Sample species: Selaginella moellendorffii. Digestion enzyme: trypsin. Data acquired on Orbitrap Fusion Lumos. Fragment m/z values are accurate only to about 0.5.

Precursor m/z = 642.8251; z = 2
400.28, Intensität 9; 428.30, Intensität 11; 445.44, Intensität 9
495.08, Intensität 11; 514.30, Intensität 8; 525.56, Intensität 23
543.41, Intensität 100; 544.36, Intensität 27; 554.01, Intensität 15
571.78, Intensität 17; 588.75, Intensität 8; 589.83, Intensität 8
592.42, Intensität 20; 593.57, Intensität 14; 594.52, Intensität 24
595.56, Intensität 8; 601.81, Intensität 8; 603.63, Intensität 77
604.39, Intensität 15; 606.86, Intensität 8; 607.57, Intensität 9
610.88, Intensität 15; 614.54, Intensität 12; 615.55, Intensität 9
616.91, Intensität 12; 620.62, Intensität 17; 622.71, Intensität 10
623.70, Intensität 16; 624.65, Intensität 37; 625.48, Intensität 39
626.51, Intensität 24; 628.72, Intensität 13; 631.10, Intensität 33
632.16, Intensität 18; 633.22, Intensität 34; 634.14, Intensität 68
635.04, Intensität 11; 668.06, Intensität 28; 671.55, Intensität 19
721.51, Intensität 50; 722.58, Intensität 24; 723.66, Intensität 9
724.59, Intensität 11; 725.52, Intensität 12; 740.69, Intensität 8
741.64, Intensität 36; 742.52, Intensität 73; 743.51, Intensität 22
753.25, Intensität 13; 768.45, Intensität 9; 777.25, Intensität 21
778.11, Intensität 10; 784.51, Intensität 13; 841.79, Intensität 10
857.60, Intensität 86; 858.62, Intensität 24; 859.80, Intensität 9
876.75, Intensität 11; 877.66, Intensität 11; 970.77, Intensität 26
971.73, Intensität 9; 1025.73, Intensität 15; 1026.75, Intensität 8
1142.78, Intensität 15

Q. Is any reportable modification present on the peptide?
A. No, there is none to report.

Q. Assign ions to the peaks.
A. 671.55 y6+; 742.52 y7+; 857.60 y8+; 970.77 y9+; 1142.78 y11+; 607.57 y12++; 428.30 b5+; 614.54 b7+; 1025.73 b11+; 400.28 a5+; 543.41 b6+ or y5+; 725.52 y7-NH3+ or b8-NH3+; 634.14 parent-H2O++; 743.51 y7+ isotope; 858.62 y8+ isotope; 971.73 y9+ isotope; 1026.75 b11+ isotope

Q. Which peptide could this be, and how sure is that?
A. AAGDIDAQPGELK, 0.99

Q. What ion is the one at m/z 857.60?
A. m/z 857.60 is y8+: the last 8 residues (DAQPGELK), charge 1+.